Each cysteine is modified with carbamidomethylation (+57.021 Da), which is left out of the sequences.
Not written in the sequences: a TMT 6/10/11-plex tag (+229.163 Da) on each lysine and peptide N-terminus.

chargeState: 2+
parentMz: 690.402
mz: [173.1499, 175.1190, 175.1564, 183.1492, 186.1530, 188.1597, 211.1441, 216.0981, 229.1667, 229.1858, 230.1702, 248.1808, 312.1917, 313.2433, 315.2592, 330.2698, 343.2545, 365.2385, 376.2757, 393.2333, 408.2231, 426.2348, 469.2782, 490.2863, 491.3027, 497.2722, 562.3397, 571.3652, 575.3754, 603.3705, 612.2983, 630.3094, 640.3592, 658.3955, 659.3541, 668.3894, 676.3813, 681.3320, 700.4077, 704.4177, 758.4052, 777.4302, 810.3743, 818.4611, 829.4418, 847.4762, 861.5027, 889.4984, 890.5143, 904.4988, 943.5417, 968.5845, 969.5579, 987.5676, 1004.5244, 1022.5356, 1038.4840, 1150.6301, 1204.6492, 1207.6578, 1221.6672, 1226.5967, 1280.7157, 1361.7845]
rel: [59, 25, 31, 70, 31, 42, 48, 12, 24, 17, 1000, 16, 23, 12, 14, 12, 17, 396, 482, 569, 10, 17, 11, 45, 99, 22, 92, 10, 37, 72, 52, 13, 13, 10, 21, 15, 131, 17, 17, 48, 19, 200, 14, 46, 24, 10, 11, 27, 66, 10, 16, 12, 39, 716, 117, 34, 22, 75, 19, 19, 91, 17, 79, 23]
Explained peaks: 376.2757 -> y1 +K, 491.3027 -> y2 +D, 562.3397 -> y3 +A, 676.3813 -> y4 +N, 777.4302 -> y5 +T, 890.5143 -> y6 +L, 987.5676 -> y7 +P, 393.2333 -> b1 +Y, 490.2863 -> b2 +P, 603.3705 -> b3 +L, 704.4177 -> b4 +T, 818.4611 -> b5 +N, 889.4984 -> b6 +A, 1004.5244 -> b7 +D, 659.3541 -> y4-NH3, 969.5579 -> y7-H2O, 365.2385 -> a1, 575.3754 -> a3, 861.5027 -> a6, 183.1492 -> int. PL-CO, 211.1441 -> int. PL, 216.0981 -> int. TN, 312.1917 -> int. PLT, 426.2348 -> int. PLTN, 497.2722 -> int. PLTNA, 612.2983 -> int. PLTNAD, 230.1702 -> cleaved tag
Peptide matches:
1. YPLTNADK (very high, 99%)
PTMs: only the fixed ones | Monoisotopic mass: 1378.7862 Da | Explained intensity: 83% | Measured neutral mass: 1378.789 Da | Stretches of unproven order: none

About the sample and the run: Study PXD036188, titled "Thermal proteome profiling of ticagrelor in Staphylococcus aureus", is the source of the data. The biological material was derived from Staphylococcus aureus. Protein digestion was performed with trypsin. Measured on Q Exactive.